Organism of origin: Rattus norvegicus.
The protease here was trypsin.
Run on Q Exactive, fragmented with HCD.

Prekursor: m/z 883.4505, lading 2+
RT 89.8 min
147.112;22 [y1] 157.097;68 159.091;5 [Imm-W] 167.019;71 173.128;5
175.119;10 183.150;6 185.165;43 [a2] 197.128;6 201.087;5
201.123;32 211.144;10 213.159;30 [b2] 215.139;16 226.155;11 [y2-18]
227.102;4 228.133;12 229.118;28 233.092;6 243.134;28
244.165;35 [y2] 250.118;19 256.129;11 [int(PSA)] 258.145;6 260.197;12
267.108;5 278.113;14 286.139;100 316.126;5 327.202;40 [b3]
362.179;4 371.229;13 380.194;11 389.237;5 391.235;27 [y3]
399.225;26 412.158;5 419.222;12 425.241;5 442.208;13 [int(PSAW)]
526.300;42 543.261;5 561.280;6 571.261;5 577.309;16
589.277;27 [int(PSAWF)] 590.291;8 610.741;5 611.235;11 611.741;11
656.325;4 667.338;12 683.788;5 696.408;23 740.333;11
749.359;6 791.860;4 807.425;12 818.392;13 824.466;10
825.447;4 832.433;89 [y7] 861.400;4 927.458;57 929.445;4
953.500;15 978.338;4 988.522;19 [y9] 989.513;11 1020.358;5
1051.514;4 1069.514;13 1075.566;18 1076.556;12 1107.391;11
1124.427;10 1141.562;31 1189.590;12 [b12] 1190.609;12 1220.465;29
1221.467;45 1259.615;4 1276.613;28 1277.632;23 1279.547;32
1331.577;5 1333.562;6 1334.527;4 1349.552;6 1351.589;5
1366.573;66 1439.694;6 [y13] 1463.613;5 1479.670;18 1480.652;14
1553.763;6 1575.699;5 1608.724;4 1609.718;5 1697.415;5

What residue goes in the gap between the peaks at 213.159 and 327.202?
The separation is 114.043, consistent with asparagine (N) at residue mass 114.043.

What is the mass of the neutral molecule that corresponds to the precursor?
Applying (m/z − 1.00728) × 2 yields 1764.886 Da.

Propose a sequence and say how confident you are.
- VLNYSNSGVPSAWFPK [confident]

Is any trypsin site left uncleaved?
No missed cleavages.

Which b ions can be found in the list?
b2, b3 and b12.

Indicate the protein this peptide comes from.
CMP-N-acetylneuraminate-beta-galactosamide-alpha-2,3-sialyltransferase 1 (St3gal1, Q6H8N0), residues 25 to 40.

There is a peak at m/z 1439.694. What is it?
The ion at m/z 1439.694 is y13, corresponding to the last 13 residues (YSNSGVPSAWFPK), charge 1+.